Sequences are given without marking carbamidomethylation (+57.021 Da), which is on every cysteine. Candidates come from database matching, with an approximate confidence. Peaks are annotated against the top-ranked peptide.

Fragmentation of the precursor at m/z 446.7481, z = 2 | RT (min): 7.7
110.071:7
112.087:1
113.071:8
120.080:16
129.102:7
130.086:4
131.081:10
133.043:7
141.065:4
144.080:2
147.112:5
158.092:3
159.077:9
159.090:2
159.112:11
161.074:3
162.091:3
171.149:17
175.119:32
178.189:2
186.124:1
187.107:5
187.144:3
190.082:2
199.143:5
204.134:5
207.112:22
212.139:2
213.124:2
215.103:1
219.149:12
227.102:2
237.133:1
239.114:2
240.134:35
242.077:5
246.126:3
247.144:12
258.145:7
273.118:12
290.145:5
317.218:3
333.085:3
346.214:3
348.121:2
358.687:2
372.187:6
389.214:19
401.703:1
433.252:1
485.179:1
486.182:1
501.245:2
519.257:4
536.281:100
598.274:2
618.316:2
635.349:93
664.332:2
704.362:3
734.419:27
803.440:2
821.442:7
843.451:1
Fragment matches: y1 +R = 175.119, y2 +D = 290.145, y3 +V = 389.214, y4 +F = 536.281, y5 +V = 635.349, y6 +V = 734.419, b2 +AS = 159.077, b3 +V = 258.145, y1-NH3 = 158.092, y2-NH3 = 273.118, y3-NH3 = 372.187, y4-NH3 = 519.257, y7-H2O = 803.440, b2-H2O = 141.065, b3-H2O = 240.134, a2 = 131.081, int(SV-CO) = 159.112, int(VV-CO) = 171.149, int(SV) = 187.107, int(VV) = 199.143, int(VD) = 215.103, int(VF-CO) = 219.149, int(VF) = 247.144, int(VVF) = 346.214, Imm-R-NH3 = 112.087, Imm-F = 120.080
Suggested sequence: ASVVFVDR [almost certain]
Modifications: none
Theoretical neutral mass: 891.4814 Da
Precursor error: +0.3 ppm
Measured neutral mass: 891.482 Da
Residues whose order the peaks leave open: A1-S2

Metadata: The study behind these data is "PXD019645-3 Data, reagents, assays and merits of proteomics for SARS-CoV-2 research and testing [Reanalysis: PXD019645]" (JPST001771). Conditions of this sample: material: cells. Protease: trypsin. Tandem mass spectra were obtained on Orbitrap Fusion Lumos.